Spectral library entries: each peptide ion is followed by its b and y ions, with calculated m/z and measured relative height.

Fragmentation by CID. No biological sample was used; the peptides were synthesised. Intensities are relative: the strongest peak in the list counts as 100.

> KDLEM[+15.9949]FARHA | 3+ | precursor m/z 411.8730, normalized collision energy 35
227.114   11 (y2)
301.164   6 (y5++)
317.149   6 (b5++)
357.213   2 (b3)
374.682   17 (y6++)
383.215   13 (y3)
390.683   100 (b6++)
439.203   6 (y7++)
454.252   19 (y4)
486.256   7 (b4)
495.745   31 (y8++)
504.253   4 (b8++)
553.258   98 (y9++)
572.782   28 (b9++)
601.320   15 (y5)
633.291   4 (b5)

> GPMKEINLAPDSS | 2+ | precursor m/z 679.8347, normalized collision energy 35
405.162   61 (y4)
442.239   1 (b8++)
476.199   42 (y5)
477.758   2 (b9++)
526.284   1 (b10++)
537.277   2 (y10++)
543.260   2 (b5)
583.797   5 (b11++)
589.283   5 (y6)
627.313   26 (b12++)
651.324   13 (y12++)
656.344   12 (b6)
703.326   7 (y7)
770.387   9 (b7)
816.410   2 (y8)
883.471   52 (b8)
945.452   2 (y9)
954.508   100 (b9)
1166.587   2 (b11)

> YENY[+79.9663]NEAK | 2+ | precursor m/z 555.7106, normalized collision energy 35
218.150   7 (y2)
293.113   34 (b2)
347.193   3 (y3)
352.636   1 (y5++)
407.156   3 (b3)
409.658   3 (y6++)
461.235   6 (y4)
474.179   5 (y7++)
650.186   4 (b4)
704.265   11 (y5)
764.229   2 (b5)
818.308   100 (y6)
893.271   13 (b6)
947.351   7 (y7)
964.308   12 (b7)

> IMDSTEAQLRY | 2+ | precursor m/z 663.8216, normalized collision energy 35
245.132   6 (b2)
338.182   14 (y2)
360.159   6 (b3)
447.191   2 (b4)
451.266   16 (y3)
541.759   4 (y9++)
548.238   2 (b5)
573.285   100 (b10++)
579.325   10 (y4)
650.362   12 (y5)
677.281   2 (b6)
748.318   4 (b7)
779.405   8 (y6)
876.377   6 (b8)
880.452   4 (y7)
967.484   6 (y8)
989.461   6 (b9)
1082.511   22 (y9)
1145.562   16 (b10)

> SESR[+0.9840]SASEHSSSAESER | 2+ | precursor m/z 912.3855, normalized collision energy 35
304.162   6 (y2)
391.194   16 (y3)
418.175   25 (b8++)
461.199   2 (b4)
495.218   3 (y9++)
520.236   5 (y4)
530.221   1 (b10++)
548.231   2 (b5)
591.273   7 (y5)
603.255   1 (y11++)
619.268   1 (b6)
638.774   1 (y12++)
678.305   18 (y6)
682.290   51 (y13++)
760.832   6 (y14++)
765.337   22 (y7)
804.348   35 (y15++)
835.343   5 (b8)
852.369   50 (y8)
868.870   2 (y16++)
972.402   15 (b9)
989.428   51 (y9)
1059.434   7 (b10)
1118.471   21 (y10)
1146.466   4 (b11)
1205.503   41 (y11)
1233.498   1 (b12)
1276.540   27 (y12)
1304.535   3 (b13)
1363.572   100 (y13)
1433.578   9 (b14)
1520.609   1 (b15)
1607.689   2 (y15)
1649.652   6 (b16)